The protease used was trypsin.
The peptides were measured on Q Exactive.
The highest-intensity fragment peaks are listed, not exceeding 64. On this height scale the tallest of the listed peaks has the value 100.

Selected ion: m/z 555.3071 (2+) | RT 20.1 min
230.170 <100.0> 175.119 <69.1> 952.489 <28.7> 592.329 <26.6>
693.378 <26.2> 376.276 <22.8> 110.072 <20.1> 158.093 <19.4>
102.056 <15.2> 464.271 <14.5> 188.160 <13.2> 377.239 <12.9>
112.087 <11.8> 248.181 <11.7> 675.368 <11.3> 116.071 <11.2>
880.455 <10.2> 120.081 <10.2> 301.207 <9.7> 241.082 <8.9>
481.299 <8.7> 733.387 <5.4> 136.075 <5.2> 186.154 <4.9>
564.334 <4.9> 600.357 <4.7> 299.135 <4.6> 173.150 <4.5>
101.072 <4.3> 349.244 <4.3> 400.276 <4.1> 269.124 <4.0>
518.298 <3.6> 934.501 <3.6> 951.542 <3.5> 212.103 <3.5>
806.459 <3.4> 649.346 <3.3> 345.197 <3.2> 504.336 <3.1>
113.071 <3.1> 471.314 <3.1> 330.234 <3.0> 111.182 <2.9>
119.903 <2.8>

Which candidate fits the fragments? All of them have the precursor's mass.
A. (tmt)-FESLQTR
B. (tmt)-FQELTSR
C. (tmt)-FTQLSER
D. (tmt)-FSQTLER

Candidate D. b and y ions matched to peaks: 3 for A, 3 for B, 4 for C and 8 for D.

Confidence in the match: 99%
Fragment ions: 175.119: y1, 518.298: y4, 733.387: y6, 377.239: b1, 464.271: b2, 592.329: b3, 693.378: b4, 806.459: b5, 158.093: y1-NH3, 675.368: b4-H2O, 349.244: a1, 564.334: a3, 101.072: imm(Q), 102.056: imm(E), 112.087: imm(R-NH3), 120.081: imm(F), 230.170: cleaved tag